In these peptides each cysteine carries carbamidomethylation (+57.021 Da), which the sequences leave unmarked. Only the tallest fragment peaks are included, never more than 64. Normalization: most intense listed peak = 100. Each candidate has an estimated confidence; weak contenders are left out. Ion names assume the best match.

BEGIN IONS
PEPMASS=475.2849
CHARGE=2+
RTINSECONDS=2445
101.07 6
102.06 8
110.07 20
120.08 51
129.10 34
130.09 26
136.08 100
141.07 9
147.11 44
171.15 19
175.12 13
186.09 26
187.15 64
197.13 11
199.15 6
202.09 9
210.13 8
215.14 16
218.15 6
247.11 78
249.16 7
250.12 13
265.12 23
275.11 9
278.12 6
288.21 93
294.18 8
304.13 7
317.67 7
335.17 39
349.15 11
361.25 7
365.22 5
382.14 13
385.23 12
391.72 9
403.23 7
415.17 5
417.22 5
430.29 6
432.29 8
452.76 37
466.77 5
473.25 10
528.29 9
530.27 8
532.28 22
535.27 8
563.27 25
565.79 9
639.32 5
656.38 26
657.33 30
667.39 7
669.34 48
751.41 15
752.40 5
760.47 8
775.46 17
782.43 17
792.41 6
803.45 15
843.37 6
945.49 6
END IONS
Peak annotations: 147.11 -> y1 | 294.18 -> y2 | 385.23 -> b3 | 656.38 -> b6 | 803.45 -> b7 | 129.10 -> y1-H2O | 130.09 -> y1-NH3 | 775.46 -> a7 | 466.77 -> prec-NH3^2+ | 120.08 -> immonium F
Match: RIDITGFK (prob. 85%); or none of these (prob. 15%)
Mods: none; Formula: C43H72N12O12; Precursor mass error: +16.8 ppm; Explained intensity: 20%; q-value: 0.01; Precursor neutral mass: 948.555 Da; Residues whose order the peaks leave open: R1-D3, I4-G6
Probably mixed in: EYANYLHEDLR/3 at m/z 474.90, with 175.12 -> y1 | 288.21 -> y2 | 403.23 -> y3 | 532.28 -> y4 | 669.34 -> y5 | 782.43 -> y6 | 945.49 -> y7

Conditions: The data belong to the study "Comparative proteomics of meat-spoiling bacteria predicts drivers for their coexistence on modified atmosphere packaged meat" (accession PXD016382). Conditions of this sample: material: bacterial cells; medium: meat simulation medium; time: exponential growth phase. Protein cleavage by trypsin. Peptides were fragmented with HCD and the spectra were recorded on Q Exactive HF-X.